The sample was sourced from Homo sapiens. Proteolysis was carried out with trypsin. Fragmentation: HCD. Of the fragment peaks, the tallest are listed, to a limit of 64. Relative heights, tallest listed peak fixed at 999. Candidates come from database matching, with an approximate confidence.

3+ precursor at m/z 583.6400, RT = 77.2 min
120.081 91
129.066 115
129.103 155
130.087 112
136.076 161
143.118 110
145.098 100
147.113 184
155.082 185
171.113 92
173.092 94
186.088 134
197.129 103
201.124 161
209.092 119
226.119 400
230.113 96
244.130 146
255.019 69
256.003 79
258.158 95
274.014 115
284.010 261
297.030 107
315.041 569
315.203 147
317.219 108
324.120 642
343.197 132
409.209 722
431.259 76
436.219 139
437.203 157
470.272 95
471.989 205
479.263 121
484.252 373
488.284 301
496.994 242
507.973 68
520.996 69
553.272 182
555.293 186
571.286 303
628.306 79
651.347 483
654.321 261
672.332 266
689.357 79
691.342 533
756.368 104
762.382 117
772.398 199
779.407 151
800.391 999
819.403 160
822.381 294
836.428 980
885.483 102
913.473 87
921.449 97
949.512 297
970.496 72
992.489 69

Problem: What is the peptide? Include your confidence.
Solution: RTPESTQIGQYGNGLK
Confidence: high, 99%

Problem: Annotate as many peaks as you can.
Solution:
- 147.113: y1
- 317.219: y3
- 431.259: y4
- 488.284: y5
- 651.347: y6
- 779.407: y7
- 836.428: y8
- 949.512: y9
- 258.158: b2
- 484.252: b4
- 571.286: b5
- 672.332: b6
- 800.391: b7
- 913.473: b8
- 970.496: b9
- 129.103: y1-H2O
- 130.087: y1-NH3
- 762.382: y7-NH3
- 819.403: y8-NH3
- 553.272: b5-H2O
- 654.321: b6-H2O
- 772.398: a7
- 885.483: a8
- 143.118: int. IG-CO
- 171.113: int. IG
- 186.088: int. GQ
- 230.113: int. TQ
- 343.197: int. TQI
- 136.076: Imm-Y